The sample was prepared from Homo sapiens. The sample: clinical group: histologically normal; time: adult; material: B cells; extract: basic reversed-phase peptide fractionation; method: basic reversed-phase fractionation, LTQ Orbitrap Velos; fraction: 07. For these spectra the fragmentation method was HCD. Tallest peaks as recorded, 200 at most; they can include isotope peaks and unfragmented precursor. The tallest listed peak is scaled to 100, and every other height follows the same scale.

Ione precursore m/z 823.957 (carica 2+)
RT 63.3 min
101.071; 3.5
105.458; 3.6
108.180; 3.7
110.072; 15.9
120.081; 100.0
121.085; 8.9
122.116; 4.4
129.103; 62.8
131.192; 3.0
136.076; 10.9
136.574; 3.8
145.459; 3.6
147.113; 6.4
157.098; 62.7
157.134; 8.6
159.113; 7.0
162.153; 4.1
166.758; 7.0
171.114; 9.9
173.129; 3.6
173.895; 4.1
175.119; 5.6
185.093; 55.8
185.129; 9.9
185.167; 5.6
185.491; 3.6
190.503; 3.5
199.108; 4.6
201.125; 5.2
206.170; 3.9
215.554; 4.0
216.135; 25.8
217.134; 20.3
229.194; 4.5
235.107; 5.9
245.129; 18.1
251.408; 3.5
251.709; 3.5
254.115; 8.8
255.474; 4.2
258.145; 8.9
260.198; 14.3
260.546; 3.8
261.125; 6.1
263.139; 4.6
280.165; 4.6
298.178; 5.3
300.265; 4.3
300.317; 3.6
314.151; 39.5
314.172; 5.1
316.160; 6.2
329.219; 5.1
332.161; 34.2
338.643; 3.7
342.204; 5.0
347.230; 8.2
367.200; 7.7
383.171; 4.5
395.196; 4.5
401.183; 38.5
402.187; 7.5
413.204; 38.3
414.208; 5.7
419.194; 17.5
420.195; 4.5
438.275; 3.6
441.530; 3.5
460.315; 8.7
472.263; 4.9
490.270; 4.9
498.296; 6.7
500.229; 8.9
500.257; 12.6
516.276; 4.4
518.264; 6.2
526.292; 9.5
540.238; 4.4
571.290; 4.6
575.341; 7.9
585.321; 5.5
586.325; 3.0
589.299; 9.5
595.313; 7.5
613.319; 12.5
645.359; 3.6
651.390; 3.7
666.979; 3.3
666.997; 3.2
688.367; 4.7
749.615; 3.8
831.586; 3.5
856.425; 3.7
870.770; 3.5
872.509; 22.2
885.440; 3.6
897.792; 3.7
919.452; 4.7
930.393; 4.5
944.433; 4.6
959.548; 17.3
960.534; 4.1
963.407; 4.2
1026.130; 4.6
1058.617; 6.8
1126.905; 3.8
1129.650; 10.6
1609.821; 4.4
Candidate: SPFSVAVSPSLDLSKI
Confidence in the match: very high, 99%
Modifications: none
Share of listed intensity explained: 64%
Bond coverage: 11 of 15
From protein: Filamin-A (FLNA, P21333)
Protein's organism: Homo sapiens
Neutral mass: 1645.899 Da
Annotated peaks: 260.198 -> y2, 347.230 -> y3, 460.315 -> y4, 575.341 -> y5, 872.509 -> y8, 959.548 -> y9, 1058.617 -> y10, 1129.650 -> y11, 185.093 -> b2, 332.161 -> b3, 419.194 -> b4, 518.264 -> b5, 589.299 -> b6, 688.367 -> b7, 329.219 -> y3-H2O, 314.151 -> b3-H2O, 401.183 -> b4-H2O, 500.257 -> b5-H2O, 571.290 -> b6-H2O, 157.098 -> a2, 490.270 -> a5, 171.114 -> internal VA, 173.129 -> internal SL-CO, 201.125 -> internal SL, 216.135 -> internal SK, 217.134 -> internal PF-CO, 235.107 -> internal FS, 245.129 -> internal PF, 258.145 -> internal SVA, 280.165 -> internal PSL-H2O, 298.178 -> internal PSL, 342.204 -> internal LDL, 413.204 -> internal PSLD, 526.292 -> internal PSLDL, 613.319 -> internal PSLDLS, 120.081 -> imm F, 121.085 -> imm F+i, 402.187 -> b4-H2O+i, 414.208 -> internal PSLD+i, 420.195 -> b4+i